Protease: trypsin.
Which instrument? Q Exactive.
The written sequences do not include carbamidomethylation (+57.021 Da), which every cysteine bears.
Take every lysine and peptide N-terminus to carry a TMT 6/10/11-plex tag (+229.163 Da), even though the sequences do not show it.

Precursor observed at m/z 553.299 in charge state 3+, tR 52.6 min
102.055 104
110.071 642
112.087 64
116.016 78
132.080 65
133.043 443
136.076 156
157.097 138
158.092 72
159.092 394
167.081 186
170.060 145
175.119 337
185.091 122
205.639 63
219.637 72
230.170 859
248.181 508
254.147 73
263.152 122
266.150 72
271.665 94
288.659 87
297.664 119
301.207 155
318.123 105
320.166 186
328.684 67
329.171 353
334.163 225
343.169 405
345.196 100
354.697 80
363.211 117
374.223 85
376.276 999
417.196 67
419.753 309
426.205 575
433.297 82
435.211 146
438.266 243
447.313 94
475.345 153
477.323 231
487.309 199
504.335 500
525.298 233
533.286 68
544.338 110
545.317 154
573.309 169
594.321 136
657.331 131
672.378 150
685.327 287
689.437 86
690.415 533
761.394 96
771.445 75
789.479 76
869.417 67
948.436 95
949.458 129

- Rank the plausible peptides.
  1. AHSCPSVWQK, confident, 99%

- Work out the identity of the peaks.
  [(110.071, "imm H"), (133.043, "imm C(cam)"), (157.097, "PS-CO internal"), (159.092, "imm W"), (167.081, "PS-H2O internal"), (185.091, "PS internal"), (219.637, "b(2)^2"), (230.170, "tag ion"), (254.147, "b(3)-H2O^2"), (263.152, "b(3)^2"), (301.207, "b(1)"), (334.163, "b(4)-H2O^2"), (343.169, "b(4)^2"), (376.276, "y(1)"), (426.205, "b(6)-H2O^2"), (435.211, "b(6)^2"), (438.266, "b(2)"), (487.309, "y(2)-NH3"), (504.335, "y(2)"), (525.298, "b(3)"), (657.331, "a(4)"), (685.327, "b(4)"), (690.415, "y(3)"), (789.479, "y(4)"), (869.417, "b(6)")]
Apparently also in the isolation window: DVEVVCR [z=2] - y(1) 175.119, y(4) 533.286, b(3) 573.309, b(4) 672.378, y(6) 761.394, b(5) 771.445